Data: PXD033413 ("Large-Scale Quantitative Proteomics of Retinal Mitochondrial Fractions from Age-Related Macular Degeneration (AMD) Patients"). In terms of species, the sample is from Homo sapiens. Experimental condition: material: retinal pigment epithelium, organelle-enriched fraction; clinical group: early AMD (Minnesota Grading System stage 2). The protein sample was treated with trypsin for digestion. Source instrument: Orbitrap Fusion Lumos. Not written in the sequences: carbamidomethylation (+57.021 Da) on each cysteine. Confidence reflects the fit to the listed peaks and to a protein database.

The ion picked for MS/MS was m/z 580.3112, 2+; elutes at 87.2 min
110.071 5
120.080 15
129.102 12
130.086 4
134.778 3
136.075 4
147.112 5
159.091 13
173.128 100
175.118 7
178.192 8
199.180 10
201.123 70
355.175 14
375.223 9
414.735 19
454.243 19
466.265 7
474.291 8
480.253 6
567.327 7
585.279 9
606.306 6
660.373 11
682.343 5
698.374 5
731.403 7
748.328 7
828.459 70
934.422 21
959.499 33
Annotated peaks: 147.112: y1, 375.223: y3, 474.291: y4, 660.373: y5, 731.403: y6, 828.459: y7, 414.735: y7(2+), 959.499: y8, 480.253: y8(2+), 201.123: b2, 129.102: y1-H2O, 130.086: y1-NH3, 173.128: a2, 355.175: internal PAW, 454.243: internal PAWV, 567.327: internal PAWVI, 159.091: immonium W
Suggested sequence: TVMPAWVIDK - near certain, 99%
Molecular formula: C54H86N12O14S | Calculated mass: 1158.6107 Da | Precursor mass error: -2.5 ppm | Explained intensity: 79% | Bonds covered: 7 of 9 | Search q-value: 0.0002 | Source protein: NAD(P)H oxidoreductase RTN4IP1, mitochondrial (RTN4IP1, Q8WWV3) | Location: 41-50 | Order not shown by the fragments: T1-V2, I8-D9